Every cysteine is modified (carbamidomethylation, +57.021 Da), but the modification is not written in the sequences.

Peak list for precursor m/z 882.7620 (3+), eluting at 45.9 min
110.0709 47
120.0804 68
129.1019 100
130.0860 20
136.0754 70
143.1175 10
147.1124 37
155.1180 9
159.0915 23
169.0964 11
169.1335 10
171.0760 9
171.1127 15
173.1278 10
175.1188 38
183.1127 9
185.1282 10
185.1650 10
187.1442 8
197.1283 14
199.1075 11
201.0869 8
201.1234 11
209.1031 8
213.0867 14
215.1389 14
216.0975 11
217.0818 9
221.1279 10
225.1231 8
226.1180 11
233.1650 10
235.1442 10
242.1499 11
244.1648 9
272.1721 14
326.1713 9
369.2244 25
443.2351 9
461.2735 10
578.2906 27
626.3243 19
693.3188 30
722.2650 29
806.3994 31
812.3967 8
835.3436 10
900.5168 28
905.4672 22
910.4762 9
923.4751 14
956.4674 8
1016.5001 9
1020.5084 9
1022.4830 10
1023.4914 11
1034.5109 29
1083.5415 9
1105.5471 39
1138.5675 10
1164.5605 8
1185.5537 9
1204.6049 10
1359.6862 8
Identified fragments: imm. F 120.0804 | y10+ 1105.5471 | y1+ 175.1188 | y7+ 806.3994 | y6+ 693.3188 | y9+ 1034.5109 | y5+ 578.2906 | y8+ 905.4672 | b2+ 171.1127 | y11+ 1204.6049 | a2+ 143.1175 | y9-H2O+ 1016.5001
Candidate peptides: {"IGNKLFFDESGSM(+15.99)VAEVIDNTTSR": "90%"}
PTMs: oxidation on M13
Calculated mass: 2645.2643 Da
Error: -0.0 ppm
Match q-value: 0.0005

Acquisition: The biological source of the sample is Prevotella intermedia ATCC 25611 = DSM 20706. Experimental condition: strain: ATCC 25611; medium: brain-heart infusion and tryptic soy broth with hemin, vitamin K and cysteine; time: 24 h growth. The proteins were cleaved with trypsin. Spectrometer: Orbitrap Fusion Lumos.